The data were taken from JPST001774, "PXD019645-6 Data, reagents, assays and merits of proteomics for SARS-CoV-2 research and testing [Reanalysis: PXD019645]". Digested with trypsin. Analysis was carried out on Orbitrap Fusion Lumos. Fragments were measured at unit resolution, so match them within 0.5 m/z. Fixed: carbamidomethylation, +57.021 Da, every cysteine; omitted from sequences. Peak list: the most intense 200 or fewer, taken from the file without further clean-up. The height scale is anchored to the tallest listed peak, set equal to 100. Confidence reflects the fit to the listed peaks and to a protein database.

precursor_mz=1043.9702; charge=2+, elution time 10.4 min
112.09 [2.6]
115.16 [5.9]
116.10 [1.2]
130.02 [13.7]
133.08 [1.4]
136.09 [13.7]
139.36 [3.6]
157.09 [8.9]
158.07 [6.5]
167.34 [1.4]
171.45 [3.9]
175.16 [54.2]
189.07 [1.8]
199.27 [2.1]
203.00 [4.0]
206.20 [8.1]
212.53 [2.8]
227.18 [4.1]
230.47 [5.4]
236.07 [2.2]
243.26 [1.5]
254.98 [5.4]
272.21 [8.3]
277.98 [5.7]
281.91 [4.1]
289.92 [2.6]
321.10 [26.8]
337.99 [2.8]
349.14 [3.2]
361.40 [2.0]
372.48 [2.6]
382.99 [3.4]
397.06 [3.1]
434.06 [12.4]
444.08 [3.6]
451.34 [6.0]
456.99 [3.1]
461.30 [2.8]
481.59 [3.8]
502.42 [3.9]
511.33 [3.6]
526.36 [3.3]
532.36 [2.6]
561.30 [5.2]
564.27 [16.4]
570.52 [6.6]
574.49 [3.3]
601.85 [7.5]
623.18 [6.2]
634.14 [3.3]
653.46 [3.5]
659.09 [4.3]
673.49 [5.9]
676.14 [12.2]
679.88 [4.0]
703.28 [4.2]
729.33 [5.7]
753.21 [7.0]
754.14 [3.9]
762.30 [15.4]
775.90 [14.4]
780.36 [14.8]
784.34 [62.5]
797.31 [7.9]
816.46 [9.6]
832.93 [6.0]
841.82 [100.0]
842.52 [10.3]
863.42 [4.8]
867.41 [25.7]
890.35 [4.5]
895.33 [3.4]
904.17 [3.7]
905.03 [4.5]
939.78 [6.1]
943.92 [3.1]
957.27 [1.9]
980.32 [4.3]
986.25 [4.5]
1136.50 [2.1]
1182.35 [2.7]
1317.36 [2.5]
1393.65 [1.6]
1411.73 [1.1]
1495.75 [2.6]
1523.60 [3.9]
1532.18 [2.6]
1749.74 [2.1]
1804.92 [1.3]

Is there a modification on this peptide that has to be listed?
No, nothing to report.

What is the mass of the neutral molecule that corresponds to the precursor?
Applying (m/z − 1.00728) × 2 yields 2085.926 Da.

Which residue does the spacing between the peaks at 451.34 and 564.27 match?
The two peaks differ by 112.93; this matches leucine or isoleucine (L/I), residue mass 113.08.

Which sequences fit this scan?
DSSDDRQTWESSEILYR - 99%

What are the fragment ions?
mz,ion
175.16,y1
337.99,y2
451.34,y3
564.27,y4
780.36,y6
867.41,y7
784.34,y12^2+
841.82,y13^2+
203.00,b2
289.92,b3
676.14,b6
1523.60,b13
1749.74,b15
157.09,y1-H2O
321.10,y2-NH3
434.06,y3-NH3
1393.65,y11-H2O
272.21,b3-H2O
659.09,b6-NH3
762.30,b13^2+ or y6-H2O
136.09,immonium Y

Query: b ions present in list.
b2, b3, b6, b13 and b15.

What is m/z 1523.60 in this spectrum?
The identity of the m/z 1523.60 peak is b13: the first 13 residues (DSSDDRQTWESSE), charge 1+.

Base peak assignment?
m/z 841.82 is labelled y13^2+, which refers to the last 13 residues (DRQTWESSEILYR), charge 2+.

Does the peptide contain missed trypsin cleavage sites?
After R6; 1 in total.